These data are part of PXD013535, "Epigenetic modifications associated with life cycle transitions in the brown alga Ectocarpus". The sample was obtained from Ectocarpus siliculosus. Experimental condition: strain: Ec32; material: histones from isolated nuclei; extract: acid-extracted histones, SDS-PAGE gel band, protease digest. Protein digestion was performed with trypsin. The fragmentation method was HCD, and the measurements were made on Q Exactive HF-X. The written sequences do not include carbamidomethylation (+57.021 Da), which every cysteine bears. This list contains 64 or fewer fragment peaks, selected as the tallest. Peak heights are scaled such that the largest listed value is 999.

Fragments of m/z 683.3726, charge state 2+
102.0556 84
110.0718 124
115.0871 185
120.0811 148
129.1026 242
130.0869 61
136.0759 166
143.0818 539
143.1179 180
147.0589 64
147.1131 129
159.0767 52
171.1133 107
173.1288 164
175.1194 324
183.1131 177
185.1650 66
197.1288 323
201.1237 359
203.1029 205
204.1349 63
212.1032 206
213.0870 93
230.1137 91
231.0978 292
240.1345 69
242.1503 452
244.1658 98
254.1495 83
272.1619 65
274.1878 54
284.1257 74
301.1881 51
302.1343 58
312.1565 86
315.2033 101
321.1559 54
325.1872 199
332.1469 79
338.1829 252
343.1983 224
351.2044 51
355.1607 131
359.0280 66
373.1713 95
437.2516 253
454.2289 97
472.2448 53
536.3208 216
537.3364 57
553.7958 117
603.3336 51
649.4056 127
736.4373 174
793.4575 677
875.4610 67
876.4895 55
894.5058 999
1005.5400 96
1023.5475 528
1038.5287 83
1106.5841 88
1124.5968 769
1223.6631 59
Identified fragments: y_1 175.1194 | y_2 338.1829 | y_3 437.2516 | y_4 536.3208 | y_5 649.4056 | y_6 736.4373 | y_7 793.4575 | y_8 894.5058 | y_9 1023.5475 | y_10 1124.5968 | y_11 1223.6631 | b_2 143.0818 | b_3 242.1503 | b_4 343.1983 | b_5 472.2448 | y_2-NH3 321.1559 | y_8-H2O 876.4895 | y_9-H2O 1005.5400 | y_10-H2O 1106.5841 | y_10-H2O++ 553.7958 | y_11-H2O++ 603.3336 | b_4-H2O 325.1872 | b_5-H2O 454.2289 | a_2 115.0871 | a_4 315.2033 | int AV-CO 143.1179 | int TG 159.0767 | int AV 171.1133 | int VT-CO 173.1288 | int VT-H2O 183.1131 | int VT 201.1237 | int TE-CO 203.1029 | int TE-H2O 213.0870 | int TE 231.0978 | int AVT-H2O 254.1495 | int AVT 272.1619 | int TET 332.1469 | immonium E 102.0556 | immonium Y 136.0759
Candidate: AAVTETGSLVVYR, probability 99%
Elemental formula: C60H100N16O20; Intensity explained: 77%; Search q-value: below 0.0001; Taxon: Ectocarpus siliculosus; Observed mass: 1364.731 Da; Residues whose order the peaks leave open: none